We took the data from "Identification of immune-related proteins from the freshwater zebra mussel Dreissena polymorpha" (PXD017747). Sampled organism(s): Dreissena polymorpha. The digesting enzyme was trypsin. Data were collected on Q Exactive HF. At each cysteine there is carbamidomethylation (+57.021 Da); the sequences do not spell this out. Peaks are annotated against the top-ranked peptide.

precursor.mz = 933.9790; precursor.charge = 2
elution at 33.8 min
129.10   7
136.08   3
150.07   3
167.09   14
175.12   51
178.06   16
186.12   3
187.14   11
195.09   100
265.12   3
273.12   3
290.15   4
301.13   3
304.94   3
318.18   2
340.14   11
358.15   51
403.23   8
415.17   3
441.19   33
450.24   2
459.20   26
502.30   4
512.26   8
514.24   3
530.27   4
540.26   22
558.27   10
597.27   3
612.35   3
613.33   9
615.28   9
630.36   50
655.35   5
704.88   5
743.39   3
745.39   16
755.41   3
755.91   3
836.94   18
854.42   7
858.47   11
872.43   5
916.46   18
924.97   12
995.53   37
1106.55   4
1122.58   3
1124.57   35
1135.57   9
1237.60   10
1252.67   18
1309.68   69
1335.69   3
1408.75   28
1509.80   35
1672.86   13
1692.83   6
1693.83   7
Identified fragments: 175.12: y1 +R | 290.15: y2 +D | 403.23: y3 +L | 502.30: y4 +V | 630.36: y5 +Q | 745.39: y6 +D | 858.47: y7 +I | 995.53: y8 +H | 1124.57: y9 +E | 1252.67: y10 +K | 1309.68: y11 +G | 655.35: y11 2+ | 1408.75: y12 +V | 704.88: y12 2+ | 1509.80: y13 +T | 755.41: y13 2+ | 1672.86: y14 +Y | 836.94: y14 2+ | 195.09: b2 +GH | 358.15: b3 +Y | 459.20: b4 +T | 558.27: b5 +V | 615.28: b6 +G | 743.39: b7 +K | 872.43: b8 +E | 1122.58: b10 +HI | 1237.60: b11 +D | 1692.83: b15 | 273.12: y2-NH3 | 612.35: y5-H2O | 613.33: y5-NH3 | 1106.55: y9-H2O | 340.14: b3-H2O | 441.19: b4-H2O | 540.26: b5-H2O | 597.27: b6-H2O | 854.42: b8-H2O | 167.09: a2 | 530.27: a5 | 924.97: p-H2O 2+ | 186.12: int GK | 265.12: int YT | 301.13: int HY | 136.08: Y immonium | 755.91: y13 2+ iso1 | 1693.83: b15 iso1
Best candidate: GHYTVGKEHIDQVLDR (prob. 99%)
Mods: none; Molecular formula: C81H127N25O26; Mass error: +2.7 ppm; Matched intensity: 90%; Bond coverage: 14 of 15; Protein's organism: Dreissena polymorpha; Precursor neutral mass: 1865.943 Da